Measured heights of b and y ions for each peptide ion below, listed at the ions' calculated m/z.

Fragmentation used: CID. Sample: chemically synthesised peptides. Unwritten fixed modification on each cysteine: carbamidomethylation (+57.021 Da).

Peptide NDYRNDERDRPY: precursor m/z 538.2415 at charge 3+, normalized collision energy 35
  x=230.077 | height=18 | ann=b2
  x=275.635 | height=2 | ann=y4^2
  x=279.134 | height=42 | ann=y2
  x=353.685 | height=20 | ann=y5^2
  x=389.659 | height=8 | ann=b6^2
  x=393.140 | height=6 | ann=b3
  x=418.206 | height=100 | ann=y6^2
  x=435.235 | height=12 | ann=y3
  x=454.181 | height=28 | ann=b7^2
  x=475.720 | height=6 | ann=y7^2
  x=532.741 | height=7 | ann=y8^2
  x=549.242 | height=69 | ann=b4
  x=550.262 | height=28 | ann=y4
  x=589.745 | height=5 | ann=b9^2
  x=610.792 | height=19 | ann=y9^2
  x=663.284 | height=4 | ann=b5
  x=667.795 | height=55 | ann=b10^2
  x=692.324 | height=60 | ann=y10^2
  x=706.363 | height=19 | ann=y5
  x=716.322 | height=2 | ann=b11^2
  x=749.837 | height=22 | ann=y11^2
  x=778.311 | height=14 | ann=b6
  x=835.406 | height=4 | ann=y6
  x=907.354 | height=10 | ann=b7

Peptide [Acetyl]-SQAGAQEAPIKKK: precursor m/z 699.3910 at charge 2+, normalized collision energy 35
  x=258.108 | height=22 | ann=b2
  x=275.208 | height=19 | ann=y2
  x=329.146 | height=50 | ann=b3
  x=386.167 | height=72 | ann=b4
  x=403.303 | height=17 | ann=y3
  x=457.204 | height=43 | ann=b5
  x=471.293 | height=2 | ann=y8^2
  x=506.811 | height=8 | ann=y9^2
  x=516.387 | height=6 | ann=y4
  x=535.322 | height=15 | ann=y10^2
  x=562.291 | height=8 | ann=b11^2
  x=570.840 | height=37 | ann=y11^2
  x=585.263 | height=7 | ann=b6
  x=613.440 | height=100 | ann=y5
  x=626.338 | height=30 | ann=b12^2
  x=684.477 | height=67 | ann=y6
  x=714.305 | height=51 | ann=b7
  x=785.342 | height=15 | ann=b8
  x=813.519 | height=42 | ann=y7
  x=941.578 | height=33 | ann=y8
  x=995.479 | height=7 | ann=b10
  x=1012.615 | height=18 | ann=y9
  x=1069.636 | height=52 | ann=y10
  x=1123.574 | height=4 | ann=b11
  x=1140.674 | height=21 | ann=y11
  x=1251.669 | height=32 | ann=b12

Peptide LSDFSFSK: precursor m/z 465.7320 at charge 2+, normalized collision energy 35
  x=201.123 | height=25 | ann=b2
  x=234.145 | height=4 | ann=y2
  x=316.150 | height=7 | ann=b3
  x=365.674 | height=1 | ann=y6^2
  x=381.213 | height=4 | ann=y3
  x=550.251 | height=1 | ann=b5
  x=615.314 | height=18 | ann=y5
  x=697.319 | height=1 | ann=b6
  x=730.341 | height=100 | ann=y6
  x=817.373 | height=38 | ann=y7

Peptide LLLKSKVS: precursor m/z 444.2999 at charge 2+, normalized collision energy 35
  x=205.118 | height=8 | ann=y2
  x=227.175 | height=54 | ann=b2
  x=274.674 | height=1 | ann=y5^2
  x=331.216 | height=39 | ann=y6^2
  x=333.213 | height=3 | ann=y3
  x=340.259 | height=7 | ann=b3
  x=342.244 | height=2 | ann=b6^2
  x=387.758 | height=33 | ann=y7^2
  x=391.779 | height=88 | ann=b7^2
  x=420.245 | height=23 | ann=y4
  x=468.354 | height=4 | ann=b4
  x=548.340 | height=36 | ann=y5
  x=555.386 | height=5 | ann=b5
  x=661.424 | height=100 | ann=y6
  x=683.481 | height=21 | ann=b6
  x=774.508 | height=6 | ann=y7
  x=782.550 | height=9 | ann=b7

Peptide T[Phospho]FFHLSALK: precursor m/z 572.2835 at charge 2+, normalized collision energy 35
  x=260.197 | height=4 | ann=y2
  x=307.112 | height=2 | ann=b4^2
  x=329.090 | height=5 | ann=b2
  x=331.234 | height=7 | ann=y3
  x=334.708 | height=15 | ann=y6^2
  x=363.654 | height=1 | ann=b5^2
  x=407.170 | height=3 | ann=b6^2
  x=408.242 | height=20 | ann=y7^2
  x=418.266 | height=28 | ann=y4
  x=442.689 | height=6 | ann=b7^2
  x=476.158 | height=21 | ann=b3
  x=481.777 | height=63 | ann=y8^2
  x=499.231 | height=6 | ann=b8^2
  x=531.350 | height=28 | ann=y5
  x=613.217 | height=8 | ann=b4
  x=668.409 | height=100 | ann=y6
  x=726.301 | height=12 | ann=b5
  x=813.333 | height=4 | ann=b6
  x=815.477 | height=30 | ann=y7
  x=884.370 | height=6 | ann=b7
  x=962.546 | height=6 | ann=y8
  x=997.454 | height=20 | ann=b8

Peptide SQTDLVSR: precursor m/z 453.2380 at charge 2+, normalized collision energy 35
  x=216.098 | height=46 | ann=b2
  x=262.151 | height=14 | ann=y2
  x=317.146 | height=8 | ann=b3
  x=361.219 | height=12 | ann=y3
  x=409.722 | height=2 | ann=y7^2
  x=432.173 | height=6 | ann=b4
  x=474.303 | height=6 | ann=y4
  x=545.257 | height=6 | ann=b5
  x=589.330 | height=20 | ann=y5
  x=644.325 | height=6 | ann=b6
  x=690.378 | height=100 | ann=y6